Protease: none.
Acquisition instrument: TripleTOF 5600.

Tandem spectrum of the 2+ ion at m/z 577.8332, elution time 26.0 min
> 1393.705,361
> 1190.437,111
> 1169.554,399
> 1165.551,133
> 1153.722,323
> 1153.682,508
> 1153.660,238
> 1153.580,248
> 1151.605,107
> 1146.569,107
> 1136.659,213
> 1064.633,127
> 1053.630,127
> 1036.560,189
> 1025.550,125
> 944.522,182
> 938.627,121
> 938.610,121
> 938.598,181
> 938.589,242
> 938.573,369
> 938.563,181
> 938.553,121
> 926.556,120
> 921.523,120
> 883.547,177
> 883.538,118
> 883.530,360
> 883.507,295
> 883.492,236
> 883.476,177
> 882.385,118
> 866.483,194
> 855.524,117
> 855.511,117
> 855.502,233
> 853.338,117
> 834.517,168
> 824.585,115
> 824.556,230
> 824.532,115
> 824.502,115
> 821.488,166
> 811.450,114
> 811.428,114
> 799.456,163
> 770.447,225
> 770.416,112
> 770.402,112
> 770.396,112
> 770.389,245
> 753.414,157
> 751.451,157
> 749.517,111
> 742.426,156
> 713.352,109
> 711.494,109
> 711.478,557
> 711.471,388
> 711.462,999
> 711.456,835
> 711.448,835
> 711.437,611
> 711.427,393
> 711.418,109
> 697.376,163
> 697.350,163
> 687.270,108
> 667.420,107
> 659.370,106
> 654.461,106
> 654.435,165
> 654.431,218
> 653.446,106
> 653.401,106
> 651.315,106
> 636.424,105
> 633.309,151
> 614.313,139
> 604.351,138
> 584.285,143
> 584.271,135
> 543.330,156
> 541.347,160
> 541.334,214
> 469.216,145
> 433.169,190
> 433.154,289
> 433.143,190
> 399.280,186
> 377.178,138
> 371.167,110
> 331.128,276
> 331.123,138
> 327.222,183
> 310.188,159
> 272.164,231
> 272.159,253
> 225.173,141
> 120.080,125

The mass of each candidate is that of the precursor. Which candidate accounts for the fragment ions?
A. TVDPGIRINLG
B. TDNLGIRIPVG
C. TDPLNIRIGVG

B
b and y ion matches: 1 for A, 10 for B and 2 for C.

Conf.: 99%
Annotation: 272.16: y3, 331.12: b3, 541.35: y5, 614.31: b6, 654.43: y6, 711.45: y7, 742.43: a7, 770.42: b7, 824.53: y8, 855.50: a8, 866.48: b8-NH3, 883.51: b8, 938.57: y9, 1036.56: y10-NH3